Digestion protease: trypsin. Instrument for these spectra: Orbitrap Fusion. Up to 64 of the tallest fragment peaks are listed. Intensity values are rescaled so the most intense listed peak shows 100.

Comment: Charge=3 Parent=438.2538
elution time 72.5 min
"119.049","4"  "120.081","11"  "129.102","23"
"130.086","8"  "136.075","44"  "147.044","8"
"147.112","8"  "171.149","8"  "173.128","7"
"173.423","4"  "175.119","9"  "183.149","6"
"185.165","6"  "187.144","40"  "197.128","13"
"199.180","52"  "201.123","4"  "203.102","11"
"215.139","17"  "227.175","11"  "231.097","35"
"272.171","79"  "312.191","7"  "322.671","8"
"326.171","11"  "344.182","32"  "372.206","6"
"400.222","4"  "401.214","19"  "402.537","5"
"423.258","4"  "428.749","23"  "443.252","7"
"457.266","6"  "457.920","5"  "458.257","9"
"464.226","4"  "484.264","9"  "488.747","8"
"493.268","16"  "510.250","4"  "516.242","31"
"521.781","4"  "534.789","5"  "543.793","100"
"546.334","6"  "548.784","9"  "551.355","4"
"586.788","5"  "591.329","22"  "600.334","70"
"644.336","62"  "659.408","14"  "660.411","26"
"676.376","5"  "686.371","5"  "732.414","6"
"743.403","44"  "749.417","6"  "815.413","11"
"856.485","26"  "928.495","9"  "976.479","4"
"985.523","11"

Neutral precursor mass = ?
Mass (neutral) 1311.740 Da, computed as (m/z − 1.00728) × 3.

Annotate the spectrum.
543.793 [y9 2+], 272.171 [y2], 600.334 [y10 2+], 644.336 [y5], 199.180 [a2], 743.403 [y6], 187.144 [int(LT-CO)], 231.097 [int(TE)], 344.182 [int(LTE)], 516.242 [y4], 856.485 [y7], 428.749 [y7 2+], 591.329 [y10-H2O 2+], 401.214 [y3], 215.139 [int(LT)], 493.268 [y8 2+], 197.128 [int(LT-H2O)], 326.171 [int(LTE-H2O)], 985.523 [y8], 227.175 [b2], 203.102 [int(TE-CO)], 484.264 [y8-H2O 2+], 175.119 [y1], 322.671 [y5 2+], 443.252 [int(TELV)], 372.206 [y6 2+], 457.266 [b4], 534.789 [y9-H2O 2+]

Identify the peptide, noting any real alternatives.
#1 ILTELVKDEPR - 0.99